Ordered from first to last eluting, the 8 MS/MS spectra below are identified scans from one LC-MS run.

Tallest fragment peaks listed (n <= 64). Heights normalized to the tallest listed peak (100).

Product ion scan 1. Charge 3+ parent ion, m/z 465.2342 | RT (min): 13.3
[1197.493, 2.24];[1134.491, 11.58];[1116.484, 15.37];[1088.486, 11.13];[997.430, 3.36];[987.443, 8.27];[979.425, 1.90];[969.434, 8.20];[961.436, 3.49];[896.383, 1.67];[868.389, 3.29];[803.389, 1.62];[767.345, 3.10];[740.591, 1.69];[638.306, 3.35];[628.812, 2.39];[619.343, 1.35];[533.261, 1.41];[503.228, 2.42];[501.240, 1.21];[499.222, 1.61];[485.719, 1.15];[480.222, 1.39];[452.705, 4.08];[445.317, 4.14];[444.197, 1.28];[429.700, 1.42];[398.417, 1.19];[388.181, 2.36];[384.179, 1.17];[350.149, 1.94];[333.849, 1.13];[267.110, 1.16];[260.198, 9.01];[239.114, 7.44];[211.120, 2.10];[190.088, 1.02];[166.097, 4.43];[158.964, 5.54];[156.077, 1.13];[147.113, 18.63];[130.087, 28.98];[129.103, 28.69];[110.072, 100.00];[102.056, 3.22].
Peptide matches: {"HTENRHETELK": "confident"}
PTMs: none
Theoretical neutral mass: 1392.6746 Da
Mass error: +4.4 ppm
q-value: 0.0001
Neutral mass: 1392.681 Da
Stretches of unproven order: E3-R5
Assigned peaks:
147.113 y1
260.198 y2
628.812 y10 2+
239.114 b2
638.306 b5
388.181 b6 2+
452.705 b7 2+
503.228 b8 2+
1134.491 b9
129.103 y1-H2O
130.087 y1-NH3
350.149 b3-H2O
444.197 b7-NH3 2+
987.443 b8-H2O
1116.484 b9-H2O
211.120 a2
267.110 internal HE
501.240 internal TENR
102.056 immonium E
110.072 immonium H

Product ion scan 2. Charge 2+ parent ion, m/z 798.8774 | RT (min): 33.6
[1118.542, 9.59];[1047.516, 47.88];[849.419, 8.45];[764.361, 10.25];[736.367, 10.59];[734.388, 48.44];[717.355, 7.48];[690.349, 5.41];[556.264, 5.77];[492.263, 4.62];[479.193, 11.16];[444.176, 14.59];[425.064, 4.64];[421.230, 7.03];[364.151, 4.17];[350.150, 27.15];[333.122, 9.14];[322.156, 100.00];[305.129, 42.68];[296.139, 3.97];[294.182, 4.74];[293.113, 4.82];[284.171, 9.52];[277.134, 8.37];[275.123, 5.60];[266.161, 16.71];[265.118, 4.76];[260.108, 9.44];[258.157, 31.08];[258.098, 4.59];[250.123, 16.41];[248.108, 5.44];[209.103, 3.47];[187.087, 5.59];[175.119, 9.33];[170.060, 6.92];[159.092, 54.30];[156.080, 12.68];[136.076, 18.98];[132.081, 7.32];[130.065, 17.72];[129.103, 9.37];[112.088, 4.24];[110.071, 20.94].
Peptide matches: {"WYEAPTLEDAHHK": "confident"}
PTMs: none
Theoretical neutral mass: 1595.7369 Da
Mass error: +2.1 ppm
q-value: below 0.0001
Neutral mass: 1595.740 Da
Stretches of unproven order: W1-Y2, P5-T6, L7-D9, H12-K13
Assigned peaks:
284.171 y2
421.230 y3
492.263 y4
849.419 y7
1047.516 y9
1118.542 y10
350.150 b2
479.193 b3
129.103 y1-H2O
266.161 y2-H2O
322.156 a2
209.103 internal AH
265.118 internal YE-CO
275.123 internal HH
293.113 internal YE
364.151 internal YEA
556.264 internal PTLED
110.071 immonium H
136.076 immonium Y
159.092 immonium W

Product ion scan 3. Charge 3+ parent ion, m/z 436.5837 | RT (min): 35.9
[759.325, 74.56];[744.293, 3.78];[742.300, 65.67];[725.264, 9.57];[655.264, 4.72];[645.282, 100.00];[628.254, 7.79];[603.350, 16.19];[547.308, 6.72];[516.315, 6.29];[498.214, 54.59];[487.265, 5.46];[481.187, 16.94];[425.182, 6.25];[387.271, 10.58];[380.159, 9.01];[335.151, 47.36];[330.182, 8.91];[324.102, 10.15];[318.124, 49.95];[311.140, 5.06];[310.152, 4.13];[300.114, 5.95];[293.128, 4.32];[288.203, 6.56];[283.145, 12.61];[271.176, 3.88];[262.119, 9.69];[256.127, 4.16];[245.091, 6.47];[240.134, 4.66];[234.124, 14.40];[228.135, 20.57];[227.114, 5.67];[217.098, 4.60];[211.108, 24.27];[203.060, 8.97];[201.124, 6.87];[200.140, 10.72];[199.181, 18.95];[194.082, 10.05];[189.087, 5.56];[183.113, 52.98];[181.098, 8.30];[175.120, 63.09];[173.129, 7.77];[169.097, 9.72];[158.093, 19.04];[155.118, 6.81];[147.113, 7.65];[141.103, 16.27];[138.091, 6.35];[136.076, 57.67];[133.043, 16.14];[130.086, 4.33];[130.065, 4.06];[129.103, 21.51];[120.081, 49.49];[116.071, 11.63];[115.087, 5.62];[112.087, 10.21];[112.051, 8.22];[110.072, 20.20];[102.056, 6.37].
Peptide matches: {"KQFTVTSEVLR": "confident"}
PTMs: none
Theoretical neutral mass: 1306.7245 Da
Mass error: +3.6 ppm
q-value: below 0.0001
Neutral mass: 1306.729 Da
Stretches of unproven order: K1-T6
Assigned peaks:
175.120 y1
288.203 y2
387.271 y3
516.315 y4
603.350 y5
158.093 y1-NH3
271.176 y2-NH3
240.134 b2-NH3
487.265 b4-H2O
102.056 immonium E
112.087 immonium R-NH3
120.081 immonium F

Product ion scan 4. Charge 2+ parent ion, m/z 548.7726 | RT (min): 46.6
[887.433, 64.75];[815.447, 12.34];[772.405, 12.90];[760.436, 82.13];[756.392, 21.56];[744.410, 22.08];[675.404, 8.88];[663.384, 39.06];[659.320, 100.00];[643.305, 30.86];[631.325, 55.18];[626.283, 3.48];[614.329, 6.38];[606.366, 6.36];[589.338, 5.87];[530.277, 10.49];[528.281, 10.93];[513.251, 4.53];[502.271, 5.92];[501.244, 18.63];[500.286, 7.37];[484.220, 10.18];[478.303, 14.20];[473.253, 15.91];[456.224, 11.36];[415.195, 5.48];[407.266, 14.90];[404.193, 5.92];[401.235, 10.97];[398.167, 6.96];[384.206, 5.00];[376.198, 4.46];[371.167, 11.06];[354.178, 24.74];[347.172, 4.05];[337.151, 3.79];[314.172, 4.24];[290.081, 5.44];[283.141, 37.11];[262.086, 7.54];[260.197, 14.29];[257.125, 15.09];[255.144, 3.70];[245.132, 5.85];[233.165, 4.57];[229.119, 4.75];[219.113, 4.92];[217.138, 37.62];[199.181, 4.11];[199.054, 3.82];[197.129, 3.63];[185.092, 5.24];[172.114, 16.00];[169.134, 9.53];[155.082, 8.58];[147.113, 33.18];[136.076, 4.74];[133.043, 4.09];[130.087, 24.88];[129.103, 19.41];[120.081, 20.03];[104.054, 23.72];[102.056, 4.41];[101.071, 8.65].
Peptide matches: {"C(cam)EALEAYLK": "fairly confident"}
PTMs: carbamidomethylation on C1
Theoretical neutral mass: 1095.5270 Da
Mass error: +3.3 ppm
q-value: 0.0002
Neutral mass: 1095.531 Da
Stretches of unproven order: C1-E2, A3-Y7
Assigned peaks:
147.113 y1
260.197 y2
290.081 b2
129.103 y1-H2O
130.087 y1-NH3
133.043 a1
262.086 a2
102.056 immonium E
136.076 immonium Y
Looks chimeric with: MIREEIDPGQAFIK/3 at m/z 549.63, with b2 245.132, b3 401.235, y3 407.266, y4 478.303, b4 530.277, b5 659.320, y6 663.384, y7 760.436, b6 772.405, b7 887.433

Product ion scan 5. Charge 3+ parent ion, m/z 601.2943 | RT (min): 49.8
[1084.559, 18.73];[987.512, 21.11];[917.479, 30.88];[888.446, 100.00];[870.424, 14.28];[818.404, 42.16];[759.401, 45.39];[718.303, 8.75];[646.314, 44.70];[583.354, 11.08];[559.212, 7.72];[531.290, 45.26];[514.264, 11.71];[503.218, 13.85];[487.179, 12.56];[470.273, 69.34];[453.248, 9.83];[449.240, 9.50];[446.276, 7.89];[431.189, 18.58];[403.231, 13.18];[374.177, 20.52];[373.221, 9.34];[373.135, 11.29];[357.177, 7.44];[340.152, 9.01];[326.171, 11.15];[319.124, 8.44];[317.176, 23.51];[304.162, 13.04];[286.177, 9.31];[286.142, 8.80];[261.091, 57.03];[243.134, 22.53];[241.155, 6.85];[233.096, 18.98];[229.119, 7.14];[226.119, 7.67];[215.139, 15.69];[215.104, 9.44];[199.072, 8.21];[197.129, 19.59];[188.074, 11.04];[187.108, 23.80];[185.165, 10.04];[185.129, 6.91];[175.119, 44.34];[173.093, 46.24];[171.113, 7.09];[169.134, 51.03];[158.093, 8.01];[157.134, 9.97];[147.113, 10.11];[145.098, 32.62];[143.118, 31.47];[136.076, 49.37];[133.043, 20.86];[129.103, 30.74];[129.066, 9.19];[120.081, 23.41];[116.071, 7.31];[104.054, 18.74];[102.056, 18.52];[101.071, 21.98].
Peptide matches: {"MEIESQPVELDQVER": "confident"}
PTMs: none
Theoretical neutral mass: 1800.8564 Da
Mass error: +2.6 ppm
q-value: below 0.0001
Neutral mass: 1800.861 Da
Stretches of unproven order: M1-E2, S5-Q6
Assigned peaks:
175.119 y1
304.162 y2
403.231 y3
531.290 y4
646.314 y5
759.401 y6
888.446 y7
987.512 y8
1084.559 y9
261.091 b2
374.177 b3
503.218 b4
718.303 b6
158.093 y1-NH3
514.264 y4-NH3
233.096 a2
326.171 internal PVE
357.177 internal LDQ
101.071 immonium Q
102.056 immonium E
104.054 immonium M
Looks chimeric with: TAIVGDEAWIK/2 at m/z 601.83, with y1 147.113, b2 173.093, b3 286.177, y3 446.276, y7 818.404, y8 917.479

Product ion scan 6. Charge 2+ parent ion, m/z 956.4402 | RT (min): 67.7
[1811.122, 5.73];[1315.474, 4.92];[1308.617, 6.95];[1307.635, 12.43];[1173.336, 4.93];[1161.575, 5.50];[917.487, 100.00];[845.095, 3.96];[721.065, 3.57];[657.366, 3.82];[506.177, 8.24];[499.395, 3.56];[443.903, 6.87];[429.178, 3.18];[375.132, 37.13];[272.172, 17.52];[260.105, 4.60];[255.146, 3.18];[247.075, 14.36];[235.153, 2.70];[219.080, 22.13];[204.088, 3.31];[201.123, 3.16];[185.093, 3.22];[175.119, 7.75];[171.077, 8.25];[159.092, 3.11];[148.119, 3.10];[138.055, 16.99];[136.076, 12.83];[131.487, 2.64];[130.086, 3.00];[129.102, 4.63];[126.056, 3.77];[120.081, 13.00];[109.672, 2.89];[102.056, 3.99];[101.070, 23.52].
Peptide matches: {"DMQMVFQDPYASLNPR": "confident"}
PTMs: none
Theoretical neutral mass: 1910.8655 Da
Mass error: +0.2 ppm
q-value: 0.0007
Neutral mass: 1910.866 Da
Stretches of unproven order: D1-M2, F6-D8, P9-Y10, A11-N14
Assigned peaks:
175.119 y1
272.172 y2
657.366 y6
917.487 y8
1307.635 y11
247.075 b2
375.132 b3
506.177 b4
255.146 y2-NH3
219.080 a2
201.123 internal SL
260.105 internal MQ
101.070 immonium Q
120.081 immonium F
136.076 immonium Y

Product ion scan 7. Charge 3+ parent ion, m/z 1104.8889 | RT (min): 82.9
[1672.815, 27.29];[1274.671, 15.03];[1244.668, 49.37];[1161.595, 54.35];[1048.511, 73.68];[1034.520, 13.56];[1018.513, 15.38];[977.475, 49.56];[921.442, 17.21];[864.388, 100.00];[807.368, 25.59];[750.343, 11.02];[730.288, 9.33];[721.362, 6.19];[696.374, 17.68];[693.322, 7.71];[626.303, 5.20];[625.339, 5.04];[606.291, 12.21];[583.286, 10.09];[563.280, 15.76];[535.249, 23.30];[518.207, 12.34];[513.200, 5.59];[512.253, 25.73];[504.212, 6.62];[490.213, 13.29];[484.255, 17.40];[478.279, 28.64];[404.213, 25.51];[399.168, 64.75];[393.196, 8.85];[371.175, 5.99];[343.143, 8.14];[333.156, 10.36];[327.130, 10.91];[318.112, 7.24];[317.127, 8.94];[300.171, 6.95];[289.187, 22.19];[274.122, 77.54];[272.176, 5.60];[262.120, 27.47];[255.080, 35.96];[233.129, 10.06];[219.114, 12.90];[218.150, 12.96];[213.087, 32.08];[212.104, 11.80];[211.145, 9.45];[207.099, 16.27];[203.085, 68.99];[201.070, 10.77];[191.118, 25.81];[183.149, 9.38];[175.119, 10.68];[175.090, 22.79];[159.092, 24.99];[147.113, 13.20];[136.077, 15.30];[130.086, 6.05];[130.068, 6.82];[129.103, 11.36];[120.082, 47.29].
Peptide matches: {"KGDYVPASSIIATFDPYNEPILAEQDGFVR": "fairly confident"}
PTMs: none
Theoretical neutral mass: 3311.6350 Da
Mass error: +3.0 ppm
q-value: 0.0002
Neutral mass: 3311.645 Da
Stretches of unproven order: K1-V5, P6-I10, I11-E19, P20-I21, A23-E24, Q25-D26, G27-V29
Assigned peaks:
175.119 y1
478.279 y4
721.362 y6
921.442 y8
1034.520 y9
1244.668 y11
563.280 b5
1018.513 b10
120.082 immonium F
136.077 immonium Y
Looks chimeric with: MAAFNPDWIIALGGGSAMDAAK/2 at m/z 1104.04, with y1 147.113, b2 203.085, y2 218.150, b3 274.122, y3 289.187, y4 404.213, y6 606.291, y7 693.322, y8 750.343, y9 807.368, y10 864.388, y11 977.475, y12 1048.511, y13 1161.595, y14 1274.671, b17 1672.815

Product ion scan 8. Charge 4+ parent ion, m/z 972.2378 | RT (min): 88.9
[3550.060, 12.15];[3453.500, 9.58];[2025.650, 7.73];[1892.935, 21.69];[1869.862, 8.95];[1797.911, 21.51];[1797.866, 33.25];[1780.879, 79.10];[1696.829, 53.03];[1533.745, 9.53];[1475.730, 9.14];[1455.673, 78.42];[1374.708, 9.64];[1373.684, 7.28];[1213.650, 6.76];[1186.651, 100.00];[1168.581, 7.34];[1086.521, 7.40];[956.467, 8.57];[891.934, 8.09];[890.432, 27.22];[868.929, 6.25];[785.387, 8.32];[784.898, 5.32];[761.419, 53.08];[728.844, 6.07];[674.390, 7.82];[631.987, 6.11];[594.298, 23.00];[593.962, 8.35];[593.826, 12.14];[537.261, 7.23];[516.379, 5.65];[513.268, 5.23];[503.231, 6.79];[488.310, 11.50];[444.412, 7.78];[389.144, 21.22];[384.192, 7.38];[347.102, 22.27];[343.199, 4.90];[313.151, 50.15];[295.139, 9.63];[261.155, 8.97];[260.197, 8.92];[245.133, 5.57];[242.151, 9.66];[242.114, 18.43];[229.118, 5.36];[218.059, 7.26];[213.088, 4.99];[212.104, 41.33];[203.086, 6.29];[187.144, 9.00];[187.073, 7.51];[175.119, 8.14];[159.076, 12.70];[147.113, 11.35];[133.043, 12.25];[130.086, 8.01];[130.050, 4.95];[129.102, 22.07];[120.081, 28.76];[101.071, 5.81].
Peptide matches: {"SATAADGKPHFVTGDLQTIMAGLAC(cam)GEPNTISWDILK": "fairly confident"}
PTMs: carbamidomethylation on C25
Theoretical neutral mass: 3884.9077 Da
Mass error: +3.7 ppm
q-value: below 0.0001
Neutral mass: 3884.922 Da
Stretches of unproven order: S1-A2, T3-H10, F11-D15, I19-A24, C25-E27, P28-I31
Assigned peaks:
147.113 y1
260.197 y2
187.144 y3 2+
488.310 y4
674.390 y5
761.419 y6
1186.651 y10
593.826 y10 2+
1475.730 y27 2+
159.076 b2
1455.673 b15
784.898 b16 2+
1696.829 b17
1797.866 b18
785.387 b24 3+
129.102 y1-H2O
130.086 y1-NH3
242.114 b3-H2O
313.151 b4-H2O
384.192 b5-H2O
1780.879 b18-NH3
890.432 b18-H2O 2+
1892.935 b19-H2O
1168.581 b24-H2O 2+
187.073 internal AD
203.086 internal MA
212.104 internal PN
218.059 internal C(cam)G
229.118 internal DL
242.151 internal LQ
245.133 internal IM
343.199 internal LQT
347.102 internal C(cam)GE
389.144 internal SWD
513.268 internal PNTIS
101.071 immonium Q
120.081 immonium F
133.043 immonium C(cam)

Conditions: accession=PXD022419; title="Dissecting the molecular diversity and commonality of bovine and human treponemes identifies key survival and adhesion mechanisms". The sample: material: cell pellet. Proteins were proteolysed with trypsin. Instrument of acquisition: Q Exactive.